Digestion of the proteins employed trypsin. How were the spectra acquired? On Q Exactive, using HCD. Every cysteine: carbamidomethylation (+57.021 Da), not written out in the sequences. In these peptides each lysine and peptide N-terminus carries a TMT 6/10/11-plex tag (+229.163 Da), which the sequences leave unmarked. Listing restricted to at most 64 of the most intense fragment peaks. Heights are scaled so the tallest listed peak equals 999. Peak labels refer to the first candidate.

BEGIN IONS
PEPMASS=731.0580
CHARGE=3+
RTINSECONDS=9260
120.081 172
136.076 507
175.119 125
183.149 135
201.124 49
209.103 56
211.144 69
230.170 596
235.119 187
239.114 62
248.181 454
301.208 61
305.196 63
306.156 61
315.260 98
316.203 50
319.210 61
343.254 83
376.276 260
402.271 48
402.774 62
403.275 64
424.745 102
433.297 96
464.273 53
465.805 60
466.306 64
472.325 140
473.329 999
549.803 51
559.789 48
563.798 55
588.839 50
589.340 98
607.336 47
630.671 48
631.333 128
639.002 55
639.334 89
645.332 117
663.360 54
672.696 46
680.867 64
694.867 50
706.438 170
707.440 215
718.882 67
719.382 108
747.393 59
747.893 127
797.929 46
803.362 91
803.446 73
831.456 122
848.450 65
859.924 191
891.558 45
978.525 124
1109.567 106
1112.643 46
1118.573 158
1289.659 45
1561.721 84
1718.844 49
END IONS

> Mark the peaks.
376.276 (y1 +K), 473.329 (y2 +P), 803.446 (y5 +SQD), 301.208 (b1 +A), 464.273 (b2 +Y), 424.745 (b5^2 +LRD), 563.798 (b7^2 +FM), 1289.659 (b8 +Y), 645.332 (b8^2), 694.867 (b9^2 +V), 1718.844 (b12 +SQD), 859.924 (b12^2), 831.456 (b5-NH3), 978.525 (b6-NH3), 1109.567 (b7-NH3), 120.081 (immonium F), 136.076 (immonium Y), 230.170 (tag ion)

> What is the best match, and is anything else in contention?
1. AYLRDFMYVSQDPK (prob. 0.99)

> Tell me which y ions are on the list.
y1, y2 and y5.

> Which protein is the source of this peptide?
Trifunctional enzyme subunit beta, mitochondrial (HADHB, P55084), residues 335 to 348.

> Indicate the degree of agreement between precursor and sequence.
The theoretical m/z is 731.0589, which gives an error of -1.2 ppm.